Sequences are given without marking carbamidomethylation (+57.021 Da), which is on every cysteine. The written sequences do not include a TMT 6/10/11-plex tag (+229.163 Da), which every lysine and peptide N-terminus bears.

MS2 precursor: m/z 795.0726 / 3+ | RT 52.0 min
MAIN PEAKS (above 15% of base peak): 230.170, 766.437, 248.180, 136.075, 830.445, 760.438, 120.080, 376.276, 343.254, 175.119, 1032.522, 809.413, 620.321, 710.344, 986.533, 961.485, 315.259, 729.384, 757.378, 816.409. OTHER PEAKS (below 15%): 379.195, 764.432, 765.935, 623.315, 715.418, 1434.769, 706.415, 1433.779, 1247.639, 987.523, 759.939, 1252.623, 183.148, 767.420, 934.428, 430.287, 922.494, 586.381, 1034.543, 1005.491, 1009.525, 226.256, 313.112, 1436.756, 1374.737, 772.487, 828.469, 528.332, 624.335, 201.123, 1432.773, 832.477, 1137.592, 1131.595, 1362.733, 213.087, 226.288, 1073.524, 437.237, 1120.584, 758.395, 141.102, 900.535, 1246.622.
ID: LVGSEDMAVDQSIVSPYTSR, probability 99%
PTMs: only the fixed ones
Molecular formula: C99[13C]4H168N25[15N]O36S
Mass error: +0.8 ppm
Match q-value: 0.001
From protein: Cysteine-rich protein 2-binding protein (KAT14, Q9H8E8)
Residues: 577-596
Organism: Homo sapiens
Precursor neutral mass: 2382.196 Da
Order not fixed by the main ion series: V2-S4, P16-S19
Matched peaks: intact tag (230.17) | immonium Y (136.08) | b6 (830.45) | b1 (343.25) | y1 (175.12) | b8 (1032.52) | y7 (809.41) | y6 (710.34) | b7 (961.49) | a1 (315.26) | y5 (623.32) | b5 (715.42) | y11 (1252.62) | y17-NH3^2 (934.43) | y8 (922.49) | b4 (586.38) | y9 (1009.53) | y10 (1137.59) | b9 (1131.60) | b10 (1246.62)

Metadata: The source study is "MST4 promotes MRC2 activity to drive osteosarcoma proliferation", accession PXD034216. The sample was taken from Homo sapiens. Recorded for this sample: strain: SaOS-2; material: osteosarcoma cells; tmt mix: MST4 overexpression and empty vector control, three replicates each. Digestion of the proteins employed trypsin. Note that the data were acquired on Orbitrap Fusion with HCD fragmentation.